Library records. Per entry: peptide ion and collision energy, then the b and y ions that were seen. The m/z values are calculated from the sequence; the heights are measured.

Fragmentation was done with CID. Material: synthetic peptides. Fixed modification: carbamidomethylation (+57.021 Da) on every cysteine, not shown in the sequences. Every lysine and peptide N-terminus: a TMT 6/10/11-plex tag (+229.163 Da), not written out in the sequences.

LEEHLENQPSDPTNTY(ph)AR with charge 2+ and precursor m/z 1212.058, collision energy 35
343.254  20 = b1
472.297  70 = b2
489.186  10 = y3
552.721  90 = y9^2+
590.233  30 = y4
601.339  80 = b3
704.276  30 = y5
738.398  90 = b4
761.373  10 = b11^2+
786.820  30 = y13^2+
805.324  110 = y6
809.899  20 = b12^2+
843.362  20 = y14^2+
851.482  110 = b5
860.423  30 = b13^2+
902.377  1000 = y7
911.891  20 = y15^2+
917.444  20 = b14^2+
976.413  20 = y16^2+
980.525  170 = b6
1017.404  40 = y8
1040.934  10 = y17^2+
1089.483  40 = b16^2+
1094.568  140 = b7
1104.436  270 = y9
1125.002  90 = b17^2+
1201.489  40 = y10
1222.627  190 = b8
1329.547  10 = y11
1406.711  20 = b10
1443.590  80 = y12
1521.738  860 = b11
1572.633  10 = y13
1618.791  10 = b12
1685.717  30 = y14
1822.776  30 = y15
1833.882  10 = b14
1934.929  20 = b15
1951.818  20 = y16

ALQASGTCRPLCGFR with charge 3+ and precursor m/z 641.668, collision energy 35
301.207  130 = b1
375.192  43 = y6^2+
379.209  43 = y3
414.291  130 = b2
533.258  43 = y8^2+
539.240  130 = y4
542.350  261 = b3
587.814  1000 = b9^2+
612.292  304 = y10^2+
613.387  304 = b4
691.327  87 = y12^2+
692.882  130 = b11^2+
700.419  130 = b5
749.376  652 = y6
755.356  174 = y13^2+
757.441  87 = b6
772.897  174 = b12^2+
801.408  304 = b13^2+
811.898  348 = y14^2+
858.488  87 = b7
874.942  348 = b14^2+

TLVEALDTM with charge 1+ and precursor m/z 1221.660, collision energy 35
444.302  100 = b2
543.370  190 = b3
672.413  420 = b4
743.450  470 = b5
856.534  420 = b6
971.561  1000 = b7
1072.609  320 = b8

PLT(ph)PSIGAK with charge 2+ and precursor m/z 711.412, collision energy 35
376.276  30 = y1
440.307  50 = b2
447.313  10 = y2
504.334  80 = y3
617.418  130 = y4
621.321  30 = b3
801.503  1000 = y6
918.490  10 = b6
1046.548  10 = b8

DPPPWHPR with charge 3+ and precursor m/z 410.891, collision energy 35
272.172  20 = y2
345.197  400 = b1
346.685  80 = y5^2+
395.211  40 = y6^2+
442.250  30 = b2
443.738  1000 = y7^2+
595.310  10 = y4
692.363  30 = y5

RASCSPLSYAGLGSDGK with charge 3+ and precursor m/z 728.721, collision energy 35
376.276  74 = y1
386.271  25 = b1
396.205  25 = b5^2+
431.745  49 = y7^2+
433.297  395 = y2
457.308  25 = b2
467.264  12 = y8^2+
501.274  111 = b7^2+
544.340  123 = b3
548.324  148 = y3
592.311  25 = y10^2+
626.321  148 = b9^2+
635.356  210 = y4
648.854  25 = y11^2+
661.840  556 = b10^2+
690.351  914 = b11^2+
692.378  1000 = y5
697.380  111 = y12^2+
704.371  123 = b4
740.896  12 = y13^2+
746.893  531 = b12^2+
775.403  444 = b13^2+
791.403  25 = b5
805.462  111 = y6
818.919  123 = b14^2+
820.911  25 = y14^2+
862.483  247 = y7
864.427  37 = y15^2+
876.433  395 = b15^2+
888.456  25 = b6
899.946  25 = y16^2+
904.944  49 = b16^2+
933.520  86 = y8
1001.540  37 = b7
1088.572  37 = b8
1096.584  25 = y9
1183.616  25 = y10
1251.635  25 = b9
1322.672  37 = b10
1379.694  25 = b11

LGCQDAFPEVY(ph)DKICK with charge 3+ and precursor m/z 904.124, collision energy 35
343.254  70 = b1
376.276  80 = y1
400.276  40 = b2
503.828  640 = y4^2+
536.306  200 = y2
560.306  60 = b3
561.341  80 = y5^2+
649.390  120 = y3
682.856  120 = y6^2+
688.365  70 = b4
732.390  250 = y7^2+
796.912  210 = y8^2+
803.392  920 = b5
845.438  1000 = y9^2+
874.429  410 = b6
918.972  70 = y10^2+
954.491  840 = y11^2+
1006.648  110 = y4
1012.004  30 = y12^2+
1021.497  640 = b7
1031.491  120 = b13^2+
1088.034  150 = b14^2+
1118.550  30 = b8
1121.675  50 = y5
1156.049  20 = y14^2+
1168.049  70 = b15^2+
1184.560  160 = y15^2+
1247.593  140 = b9
1346.661  50 = b10
1364.705  30 = y6
1463.773  30 = y7
1589.691  10 = b11
1689.869  40 = y9
1704.718  140 = b12

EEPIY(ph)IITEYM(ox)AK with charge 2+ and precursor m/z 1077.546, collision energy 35
359.213  260 = b1
376.276  380 = y1
447.313  180 = y2
488.255  950 = b2
585.308  40 = b3
594.348  60 = y3
698.392  170 = b4
728.853  70 = y9^2+
757.412  430 = y4
785.396  40 = y10^2+
833.922  60 = y11^2+
886.454  240 = y5
898.443  50 = y12^2+
941.422  360 = b5
987.502  720 = y6
1054.506  1000 = b6
1100.586  230 = y7
1167.590  450 = b7
1213.670  130 = y8
1268.638  50 = b8
1397.680  300 = b9
1456.700  100 = y9
1560.744  240 = b10
1569.784  20 = y10
1666.836  580 = y11
1707.779  30 = b11
1778.816  170 = b12
1795.879  80 = y12

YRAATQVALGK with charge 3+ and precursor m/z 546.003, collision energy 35
273.694  20 = y3^2+
275.171  20 = b2^2+
310.690  30 = b3^2+
346.208  10 = b4^2+
358.747  150 = y5^2+
376.276  270 = y1
396.732  130 = b5^2+
433.297  940 = y2
460.761  760 = b6^2+
508.819  20 = y8^2+
510.295  1000 = b7^2+
602.356  580 = b9^2+
617.418  480 = y4
620.372  20 = b3
622.388  40 = y10^2+
630.867  170 = b10^2+
691.409  20 = b4
716.487  100 = y5
792.457  10 = b5
920.515  140 = b6
1019.584  50 = b7
1087.667  10 = y9
1090.621  90 = b8

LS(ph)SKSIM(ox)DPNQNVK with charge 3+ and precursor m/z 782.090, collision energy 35
343.254  20 = b1
376.276  80 = y1
464.774  40 = y6^2+
475.344  30 = y2
477.775  40 = b4^2+
510.253  20 = b2
577.833  30 = b6^2+
589.387  40 = y3
597.285  10 = b3
651.351  120 = b7^2+
652.348  20 = y9^2+
708.864  1000 = b8^2+
717.446  60 = y4
757.391  30 = b9^2+
814.412  20 = b10^2+
831.489  10 = y5
874.492  10 = y11^2+
878.441  20 = b11^2+
918.008  150 = y12^2+
928.541  930 = y6
935.463  20 = b12^2+
984.997  20 = b13^2+
1001.508  10 = y13^2+
1043.568  40 = y7
1190.604  20 = y8
1390.720  20 = y10
1416.721  20 = b8